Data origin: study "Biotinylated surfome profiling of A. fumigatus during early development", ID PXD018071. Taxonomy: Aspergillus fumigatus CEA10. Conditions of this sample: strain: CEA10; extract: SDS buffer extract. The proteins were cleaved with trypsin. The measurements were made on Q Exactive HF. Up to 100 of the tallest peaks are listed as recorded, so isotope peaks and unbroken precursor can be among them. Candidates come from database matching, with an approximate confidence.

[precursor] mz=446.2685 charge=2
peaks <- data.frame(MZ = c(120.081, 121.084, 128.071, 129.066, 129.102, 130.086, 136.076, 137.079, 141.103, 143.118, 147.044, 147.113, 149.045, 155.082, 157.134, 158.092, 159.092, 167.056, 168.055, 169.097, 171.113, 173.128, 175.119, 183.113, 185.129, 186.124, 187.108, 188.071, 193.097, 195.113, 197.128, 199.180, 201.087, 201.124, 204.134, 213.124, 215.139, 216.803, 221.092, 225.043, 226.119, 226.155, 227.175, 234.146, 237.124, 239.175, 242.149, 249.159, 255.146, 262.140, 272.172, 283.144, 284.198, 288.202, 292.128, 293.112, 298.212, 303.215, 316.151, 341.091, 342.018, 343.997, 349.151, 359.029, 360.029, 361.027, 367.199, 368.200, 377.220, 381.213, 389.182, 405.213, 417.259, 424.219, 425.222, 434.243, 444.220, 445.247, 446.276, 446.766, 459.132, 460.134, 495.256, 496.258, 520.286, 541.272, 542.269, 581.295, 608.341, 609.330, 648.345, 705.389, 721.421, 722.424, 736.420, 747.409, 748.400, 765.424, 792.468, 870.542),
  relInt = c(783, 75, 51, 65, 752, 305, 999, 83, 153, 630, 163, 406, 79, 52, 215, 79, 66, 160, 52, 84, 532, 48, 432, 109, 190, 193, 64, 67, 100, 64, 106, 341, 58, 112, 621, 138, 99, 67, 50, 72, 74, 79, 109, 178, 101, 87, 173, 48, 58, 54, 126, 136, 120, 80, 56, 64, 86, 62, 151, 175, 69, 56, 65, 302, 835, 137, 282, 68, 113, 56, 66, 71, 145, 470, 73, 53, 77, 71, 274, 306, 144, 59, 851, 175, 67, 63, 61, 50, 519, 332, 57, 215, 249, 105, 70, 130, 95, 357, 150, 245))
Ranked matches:
  VAIIAGYGK [confident]
Precursor mass error: -0.1 ppm; Matched intensity: 44%; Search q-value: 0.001; Protein's organism: Aspergillus fumigatus; Measured neutral mass: 890.522 Da; Residues whose order the peaks leave open: none
Fragment assignments: 129.102 y1-H2O; 130.086 y1-NH3; 136.076 imm(Y); 137.079 imm(Y) iso1; 143.118 a2; 147.113 y1; 171.113 b2; 186.124 y2-H2O; 187.108 y2-NH3; 204.134 y2; 242.149 internal IAG; 284.198 b3; 292.128 internal AGY; 298.212 internal AII; 349.151 internal AGYG; 367.199 y3; 368.200 y3 iso1; 405.213 internal IAGY; 424.219 y4; 425.222 y4 iso1; 495.256 y5; 496.258 y5 iso1; 608.341 y6; 721.421 y7; 722.424 y7 iso1; 792.468 y8